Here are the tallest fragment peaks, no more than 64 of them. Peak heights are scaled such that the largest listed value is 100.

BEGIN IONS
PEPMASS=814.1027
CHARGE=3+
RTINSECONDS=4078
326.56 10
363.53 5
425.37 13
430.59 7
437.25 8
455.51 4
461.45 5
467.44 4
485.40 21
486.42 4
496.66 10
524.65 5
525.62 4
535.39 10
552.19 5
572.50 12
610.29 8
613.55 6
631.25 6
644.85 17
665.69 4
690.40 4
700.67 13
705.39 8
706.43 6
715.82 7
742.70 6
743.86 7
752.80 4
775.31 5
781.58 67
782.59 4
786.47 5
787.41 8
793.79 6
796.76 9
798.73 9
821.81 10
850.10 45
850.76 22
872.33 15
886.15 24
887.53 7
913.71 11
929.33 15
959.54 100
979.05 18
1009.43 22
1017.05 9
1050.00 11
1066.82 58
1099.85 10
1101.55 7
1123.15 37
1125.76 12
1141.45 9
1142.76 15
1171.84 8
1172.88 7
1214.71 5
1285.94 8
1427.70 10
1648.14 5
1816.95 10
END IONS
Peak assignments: 485.40 [y5] | 798.73 [y8 +VVD] | 1427.70 [y14] | 850.10 [y17^2+ +GIT] | 425.37 [b4] | 467.44 [y5-H2O] | 705.39 [y14-H2O^2+ or y21-H2O^3+] | 821.81 [y16^2+ or b16^2+] | 486.42 [y5 isotope]
Rank 1: VPIDVFAGITDEDAAKVVDGLAPK
Confidence in the match: 0.90
Not ruled out: n/a
Elemental formula: C110H178N26O36; Theoretical neutral mass: 2439.2897 Da; Precursor error: -1.4 ppm; Explained intensity: 15%; Backbone bonds with an ion: 5 of 23; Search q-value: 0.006

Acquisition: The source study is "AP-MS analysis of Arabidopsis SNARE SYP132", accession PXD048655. Source species: Arabidopsis thaliana. Recorded for this sample: material: plasma membrane fraction, GFP-trap co-immunoprecipitate. Digested with trypsin. MS2 spectra: CID, acquired on LTQ Orbitrap Elite. Fragment m/z values are accurate only to about 0.5.